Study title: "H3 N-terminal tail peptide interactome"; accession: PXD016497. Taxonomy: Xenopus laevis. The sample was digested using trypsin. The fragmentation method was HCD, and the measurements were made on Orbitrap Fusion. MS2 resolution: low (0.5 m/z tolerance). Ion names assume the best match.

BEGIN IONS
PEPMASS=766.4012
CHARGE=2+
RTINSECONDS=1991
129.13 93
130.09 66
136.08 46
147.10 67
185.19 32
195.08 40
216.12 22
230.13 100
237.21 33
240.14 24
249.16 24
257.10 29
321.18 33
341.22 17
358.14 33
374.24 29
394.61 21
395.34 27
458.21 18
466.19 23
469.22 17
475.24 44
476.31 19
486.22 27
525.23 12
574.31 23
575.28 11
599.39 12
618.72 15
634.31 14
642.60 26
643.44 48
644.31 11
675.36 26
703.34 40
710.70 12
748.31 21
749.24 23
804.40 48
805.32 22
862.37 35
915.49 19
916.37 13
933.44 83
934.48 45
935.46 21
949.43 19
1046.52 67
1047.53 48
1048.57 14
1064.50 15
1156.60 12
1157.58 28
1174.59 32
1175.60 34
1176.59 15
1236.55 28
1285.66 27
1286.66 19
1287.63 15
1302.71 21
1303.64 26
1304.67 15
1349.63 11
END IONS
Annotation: 129.13: y1-H2O | 147.10: y1 | 230.13: b2 | 341.22: b3-NH3 | 358.14: b3 | 374.24: y3 | 458.21: a4 or y4-NH3 | 469.22: b4-NH3 | 475.24: y4 | 476.31: y4 13C | 486.22: b4 | 574.31: y5 | 575.28: y5 13C | 599.39: b5 | 703.34: y6 | 804.40: y7 | 805.32: y7 13C | 915.49: y8-H2O | 916.37: y8-H2O 13C | 933.44: y8 | 934.48: y8 13C | 1046.52: y9 | 1047.53: y9 13C | 1156.60: y10-H2O | 1157.58: y10-NH3 | 1174.59: y10 | 1285.66: y11-NH3 | 1286.66: y11-NH3 13C | 1302.71: y11
Ranking: {"TQQQIETEVTNIK": "very high, 99%"}
Modified residues: none
Calculated monoisotopic mass: 1530.7890 Da
Error: -0.7 ppm
Bond coverage: 10 of 12
Observed mass: 1530.788 Da
Residues the ladder does not order: T1-Q2, N11-I12